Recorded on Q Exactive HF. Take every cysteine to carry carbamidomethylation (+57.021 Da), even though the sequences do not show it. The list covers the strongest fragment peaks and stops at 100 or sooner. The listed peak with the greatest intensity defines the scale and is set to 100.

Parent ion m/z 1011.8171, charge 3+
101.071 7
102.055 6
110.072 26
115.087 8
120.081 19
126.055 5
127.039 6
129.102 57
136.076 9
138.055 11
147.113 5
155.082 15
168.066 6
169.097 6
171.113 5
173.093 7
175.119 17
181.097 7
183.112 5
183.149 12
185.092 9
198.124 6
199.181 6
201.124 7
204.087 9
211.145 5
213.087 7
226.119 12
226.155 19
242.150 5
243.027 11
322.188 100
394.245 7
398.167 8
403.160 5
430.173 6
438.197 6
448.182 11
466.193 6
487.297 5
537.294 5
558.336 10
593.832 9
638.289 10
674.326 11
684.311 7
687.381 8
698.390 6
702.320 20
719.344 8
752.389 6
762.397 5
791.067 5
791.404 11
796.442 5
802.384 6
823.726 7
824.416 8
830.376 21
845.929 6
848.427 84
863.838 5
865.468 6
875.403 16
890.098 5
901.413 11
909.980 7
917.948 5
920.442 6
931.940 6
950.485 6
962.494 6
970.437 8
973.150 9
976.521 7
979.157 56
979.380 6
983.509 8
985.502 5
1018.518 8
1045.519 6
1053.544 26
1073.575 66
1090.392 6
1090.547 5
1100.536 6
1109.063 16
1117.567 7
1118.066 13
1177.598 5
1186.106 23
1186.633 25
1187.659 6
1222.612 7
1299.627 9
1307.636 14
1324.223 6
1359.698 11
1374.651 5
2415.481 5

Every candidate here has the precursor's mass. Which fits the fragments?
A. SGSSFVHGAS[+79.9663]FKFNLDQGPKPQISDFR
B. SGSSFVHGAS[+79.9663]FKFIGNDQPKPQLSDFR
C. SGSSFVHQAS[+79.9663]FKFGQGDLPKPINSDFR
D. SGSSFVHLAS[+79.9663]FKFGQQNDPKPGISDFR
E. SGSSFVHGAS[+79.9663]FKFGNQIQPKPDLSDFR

SGSSFVHQAS[+79.9663]FKFGQGDLPKPINSDFR, listed as C. Counting the matched b and y ions gives 5 for A, 5 for B, 15 for C, 5 for D and 5 for E.

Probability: 99%
Annotation: 101.071 immonium Q; 110.072 immonium H; 120.081 immonium F; 175.119 y1; 183.149 internal LP-CO; 211.145 internal LP; 226.155 internal PK; 322.188 y2; 438.197 a5; 448.182 b5-H2O; 466.193 b5; 537.294 y9^2; 593.832 y10^2; 638.289 y5; 674.326 a7; 684.311 b7-H2O; 702.320 b7; 802.384 a8; 830.376 b8; 845.929 y15^2; 848.427 y7; 875.403 b17-H3PO4^2; 901.413 b9; 909.980 y16^2; 931.940 b18-H3PO4^2; 970.437 b10-H3PO4; 976.521 y8; 979.157 precursor-H3PO4^3; 983.509 y17^2; 1053.544 y19-H3PO4^2; 1073.575 y9; 1117.567 y20-H3PO4^2; 1118.066 y20-H3PO4^2 isotope; 1186.106 y21-H3PO4^2; 1307.636 b25-H3PO4^2